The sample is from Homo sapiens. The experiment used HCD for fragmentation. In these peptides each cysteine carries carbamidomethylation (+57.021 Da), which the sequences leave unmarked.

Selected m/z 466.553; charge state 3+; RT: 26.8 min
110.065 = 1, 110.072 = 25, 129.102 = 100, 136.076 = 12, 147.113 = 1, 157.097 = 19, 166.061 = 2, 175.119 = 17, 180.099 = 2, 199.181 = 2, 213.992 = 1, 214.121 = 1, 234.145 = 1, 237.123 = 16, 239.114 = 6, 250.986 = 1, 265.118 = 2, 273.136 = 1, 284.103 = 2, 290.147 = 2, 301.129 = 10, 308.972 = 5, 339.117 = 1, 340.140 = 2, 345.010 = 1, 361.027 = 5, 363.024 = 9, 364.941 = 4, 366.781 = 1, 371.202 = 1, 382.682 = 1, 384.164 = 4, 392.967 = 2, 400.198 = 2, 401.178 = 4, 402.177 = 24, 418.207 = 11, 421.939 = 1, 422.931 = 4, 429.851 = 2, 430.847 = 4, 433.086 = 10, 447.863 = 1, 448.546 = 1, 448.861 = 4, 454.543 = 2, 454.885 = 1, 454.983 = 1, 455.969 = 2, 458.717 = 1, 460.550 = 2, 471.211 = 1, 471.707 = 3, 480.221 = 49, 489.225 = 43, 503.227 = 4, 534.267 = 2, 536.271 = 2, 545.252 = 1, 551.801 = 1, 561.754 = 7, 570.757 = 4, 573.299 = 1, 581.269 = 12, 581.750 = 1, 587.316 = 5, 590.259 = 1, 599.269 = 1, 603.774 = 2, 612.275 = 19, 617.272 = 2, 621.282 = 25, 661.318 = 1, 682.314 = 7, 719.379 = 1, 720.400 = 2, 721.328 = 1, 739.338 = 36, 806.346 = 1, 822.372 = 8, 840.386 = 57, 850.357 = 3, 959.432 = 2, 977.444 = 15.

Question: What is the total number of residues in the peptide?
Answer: 12 residues.

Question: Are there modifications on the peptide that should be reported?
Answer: The answer is no.

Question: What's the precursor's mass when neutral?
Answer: By the relation M = (m/z − 1.00728) × 3, M is 1396.637 Da.

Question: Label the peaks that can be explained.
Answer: 110.072 (immonium H), 129.102 (a2), 136.076 (immonium Y), 157.097 (b2), 175.119 (y1), 237.123 (int(TY-CO)), 239.114 (int(HT)), 265.118 (int(TY)), 273.136 (int(YH-CO)), 290.147 (y2), 301.129 (int(YH)), 384.164 (int(TYH-H2O)), 400.198 (y3-H2O), 401.178 (y3-NH3), 402.177 (int(TYH)), 418.207 (y3), 460.550 (prec-H2O^3+), 480.221 (y8-H2O^2+), 489.225 (y8^2+), 503.227 (int(TYHT)), 561.754 (y9-H2O^2+), 570.757 (y9^2+), 581.269 (y4), 612.275 (b11^2+), 621.282 (y10^2+), 682.314 (y5), 721.328 (y6-H2O), 739.338 (y6), 822.372 (y7-H2O), 840.386 (y7), 959.432 (y8-H2O), 977.444 (y8)

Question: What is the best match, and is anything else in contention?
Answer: GVTYHTGTYQDR
Posterior probability: 99%

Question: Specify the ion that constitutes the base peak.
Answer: The identity of the m/z 129.102 peak is a2: the first 2 residues (GV), charge 1+, minus CO.